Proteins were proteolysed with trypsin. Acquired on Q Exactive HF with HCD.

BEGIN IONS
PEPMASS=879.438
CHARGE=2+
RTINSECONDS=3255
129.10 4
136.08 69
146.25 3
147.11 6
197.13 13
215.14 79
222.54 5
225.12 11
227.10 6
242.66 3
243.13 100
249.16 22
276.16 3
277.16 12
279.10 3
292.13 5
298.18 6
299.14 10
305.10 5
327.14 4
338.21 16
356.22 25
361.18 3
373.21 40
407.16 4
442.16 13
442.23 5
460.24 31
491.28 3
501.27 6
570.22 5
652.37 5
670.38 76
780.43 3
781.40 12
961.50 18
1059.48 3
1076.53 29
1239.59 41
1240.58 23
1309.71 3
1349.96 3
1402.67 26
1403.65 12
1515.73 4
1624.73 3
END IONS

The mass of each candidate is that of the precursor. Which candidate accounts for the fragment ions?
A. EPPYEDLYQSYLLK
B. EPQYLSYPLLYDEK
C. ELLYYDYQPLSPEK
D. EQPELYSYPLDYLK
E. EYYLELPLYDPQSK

Chosen: C (ELLYYDYQPLSPEK). b and y ions matched to peaks: 2 for A, 3 for B, 12 for C, 1 for D and 1 for E.

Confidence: 99%
Peaks accounted for:
243.13 → b2
215.14 → a2
670.38 → y6
136.08 → imm. Y
1239.59 → y10
373.21 → y3
460.24 → y4
1076.53 → y9
1402.67 → y11
356.22 → b3
249.16 → int(LY-28)
961.50 → y8
338.21 → b3-18
442.16 → int(YYD)
277.16 → int(LY)
225.12 → b2-18
299.14 → int(YY-28)
501.27 → b4-18
227.10 → int(PE)
298.18 → int(PLS)
147.11 → y1
570.22 → int(YDYQ)
292.13 → int(YQ)
442.23 → y4-18
652.37 → y6-18
1515.73 → y12
407.16 → int(DYQ)
129.10 → y1-18
327.14 → int(YY)
276.16 → y2
279.10 → int(YD)
780.43 → y7-18